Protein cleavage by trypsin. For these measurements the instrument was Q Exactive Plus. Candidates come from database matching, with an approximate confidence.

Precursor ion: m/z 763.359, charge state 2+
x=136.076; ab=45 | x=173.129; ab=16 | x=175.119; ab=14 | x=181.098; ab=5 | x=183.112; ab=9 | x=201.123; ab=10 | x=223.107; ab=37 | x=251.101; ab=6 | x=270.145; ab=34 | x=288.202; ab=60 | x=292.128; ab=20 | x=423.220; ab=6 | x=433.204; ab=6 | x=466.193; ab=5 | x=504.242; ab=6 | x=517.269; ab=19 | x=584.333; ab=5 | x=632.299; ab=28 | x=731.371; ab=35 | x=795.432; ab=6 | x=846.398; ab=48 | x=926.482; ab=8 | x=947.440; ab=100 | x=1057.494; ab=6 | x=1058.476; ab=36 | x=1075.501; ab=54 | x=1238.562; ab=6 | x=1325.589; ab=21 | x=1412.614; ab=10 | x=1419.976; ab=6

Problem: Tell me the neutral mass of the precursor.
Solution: That works out to 1524.703 Da: (m/z − 1.00728) × 2.

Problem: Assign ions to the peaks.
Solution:
- 175.119: y1 +R
- 288.202: y2 +L
- 517.269: y4 +ND
- 632.299: y5 +D
- 731.371: y6 +V
- 846.398: y7 +D
- 947.440: y8 +T
- 1075.501: y9 +Q
- 1238.562: y10 +Y
- 1325.589: y11 +S
- 1412.614: y12 +S
- 201.123: b2 +LS
- 1057.494: y9-H2O
- 1058.476: y9-NH3
- 183.112: b2-H2O
- 270.145: b3-H2O
- 433.204: b4-H2O
- 173.129: a2
- 223.107: SY-CO internal
- 251.101: SY internal
- 292.128: YQ internal
- 466.193: SSYQ internal
- 136.076: immonium Y

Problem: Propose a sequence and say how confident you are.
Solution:
#1 LSSYQTDVDNDLR: 99%